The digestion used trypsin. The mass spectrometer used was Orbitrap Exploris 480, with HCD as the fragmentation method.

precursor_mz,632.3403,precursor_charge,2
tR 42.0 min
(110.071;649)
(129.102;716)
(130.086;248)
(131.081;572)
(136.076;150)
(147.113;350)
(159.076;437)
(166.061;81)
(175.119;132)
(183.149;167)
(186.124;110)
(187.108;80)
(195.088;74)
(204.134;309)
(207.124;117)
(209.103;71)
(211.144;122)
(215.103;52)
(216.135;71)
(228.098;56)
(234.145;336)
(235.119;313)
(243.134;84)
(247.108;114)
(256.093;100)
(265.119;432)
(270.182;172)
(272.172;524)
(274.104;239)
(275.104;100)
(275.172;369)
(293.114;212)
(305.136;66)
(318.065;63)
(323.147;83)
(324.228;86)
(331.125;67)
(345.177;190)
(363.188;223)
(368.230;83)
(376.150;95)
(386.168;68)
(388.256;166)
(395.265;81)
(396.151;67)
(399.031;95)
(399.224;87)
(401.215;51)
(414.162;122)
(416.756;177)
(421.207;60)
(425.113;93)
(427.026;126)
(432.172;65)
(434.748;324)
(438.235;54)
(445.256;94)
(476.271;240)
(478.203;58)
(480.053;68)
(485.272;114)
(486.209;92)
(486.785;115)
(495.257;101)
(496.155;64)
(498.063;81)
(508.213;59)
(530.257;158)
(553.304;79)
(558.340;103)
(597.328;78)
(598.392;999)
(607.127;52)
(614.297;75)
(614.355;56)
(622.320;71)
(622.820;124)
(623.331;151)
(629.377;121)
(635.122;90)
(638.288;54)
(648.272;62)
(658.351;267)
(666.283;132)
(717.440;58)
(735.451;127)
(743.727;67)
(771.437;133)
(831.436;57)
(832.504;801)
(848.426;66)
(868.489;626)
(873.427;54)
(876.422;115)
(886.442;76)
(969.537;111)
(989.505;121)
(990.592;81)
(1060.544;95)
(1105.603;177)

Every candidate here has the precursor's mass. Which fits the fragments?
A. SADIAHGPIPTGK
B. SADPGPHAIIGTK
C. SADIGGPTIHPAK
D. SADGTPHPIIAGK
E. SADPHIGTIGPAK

D

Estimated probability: 0.99
Fragment assignments: 110.07 -> immonium H; 129.10 -> y1-H2O; 130.09 -> y1-NH3; 131.08 -> a2; 147.11 -> y1; 159.08 -> b2; 183.15 -> internal PI-CO; 186.12 -> y2-H2O; 187.11 -> y2-NH3; 204.13 -> y2; 207.12 -> internal PH-CO; 211.14 -> internal PI; 235.12 -> internal PH; 256.09 -> b3-H2O; 274.10 -> b3; 275.17 -> y3; 324.23 -> internal PII; 331.13 -> b4; 368.23 -> y7 2+; 388.26 -> y4; 395.27 -> internal PIIA; 414.16 -> b5-H2O; 416.76 -> y8 2+; 432.17 -> b5; 445.26 -> internal PHPI; 486.79 -> y10-H2O 2+; 495.26 -> b10 2+; 553.30 -> y11 2+; 558.34 -> internal PHPII; 598.39 -> y6; 623.33 -> parent-H2O 2+; 629.38 -> internal PHPIIA; 638.29 -> a7; 648.27 -> b7-H2O; 666.28 -> b7; 735.45 -> y7; 832.50 -> y8; 848.43 -> a9; 876.42 -> b9; 989.51 -> b10; 1060.54 -> b11; 1105.60 -> y11